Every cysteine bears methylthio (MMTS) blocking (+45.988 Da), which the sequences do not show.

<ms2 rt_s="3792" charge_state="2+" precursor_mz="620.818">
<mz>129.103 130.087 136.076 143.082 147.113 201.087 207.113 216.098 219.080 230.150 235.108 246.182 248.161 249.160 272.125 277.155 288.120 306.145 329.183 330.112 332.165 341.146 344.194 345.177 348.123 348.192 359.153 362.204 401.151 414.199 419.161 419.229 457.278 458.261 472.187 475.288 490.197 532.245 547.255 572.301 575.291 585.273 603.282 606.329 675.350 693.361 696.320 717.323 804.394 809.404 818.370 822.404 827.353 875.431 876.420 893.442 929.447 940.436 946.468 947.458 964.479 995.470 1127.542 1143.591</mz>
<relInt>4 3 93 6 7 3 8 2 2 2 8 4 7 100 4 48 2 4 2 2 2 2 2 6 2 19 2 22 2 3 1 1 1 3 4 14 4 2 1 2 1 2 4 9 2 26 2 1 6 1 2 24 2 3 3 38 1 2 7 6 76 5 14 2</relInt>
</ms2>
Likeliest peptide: LYAAESMLNTK
ID confidence: firm
Chemical formula: C54H89N13O18S
Theoretical neutral mass: 1239.6169 Da
Measured neutral mass: 1239.621 Da
Order taken from the database: none
Annotated peaks:
249.160  a2
136.076  imm. Y
964.479  y9
277.155  b2
893.442  y8
693.361  y6
822.404  y7
362.204  y3
348.192  b3
475.288  y4
1127.542  y10
606.329  y5
207.113  internal-YA-CO
235.108  internal-YA
946.468  y9-H2O
147.113  y1
248.161  y2
947.458  y9-NH3
804.394  y7-H2O
143.082  internal-AA
345.177  y3-NH3
129.103  y1-H2O
272.125  internal-AAE
306.145  internal-YAA
458.261  y4-NH3
201.087  internal-AE
876.420  y8-NH3
130.087  y1-NH3
875.431  y8-H2O
216.098  internal-NT
288.120  internal-AES
344.194  y3-H2O
219.080  internal-SM
330.112  internal-ESM-H2O
675.350  y6-H2O
348.123  internal-ESM
329.183  internal-LNT
332.165  internal-SML
230.150  y2-H2O
419.161  internal-AESM
457.278  y4-H2O
419.229  b4

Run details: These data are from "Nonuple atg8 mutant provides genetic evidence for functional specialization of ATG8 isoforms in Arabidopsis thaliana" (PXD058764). Source species: Arabidopsis thaliana. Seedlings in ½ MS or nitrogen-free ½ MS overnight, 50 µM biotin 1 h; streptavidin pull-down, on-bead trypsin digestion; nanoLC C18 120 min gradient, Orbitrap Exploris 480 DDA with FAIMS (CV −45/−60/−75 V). The sample: strain: Col-0; material: seedlings, 7-day-old; extract: streptavidin pull-down of biotinylated proteins, on-bead trypsin digest. The protease here was trypsin. Fragment spectra were generated by HCD and measured on Orbitrap Exploris 480.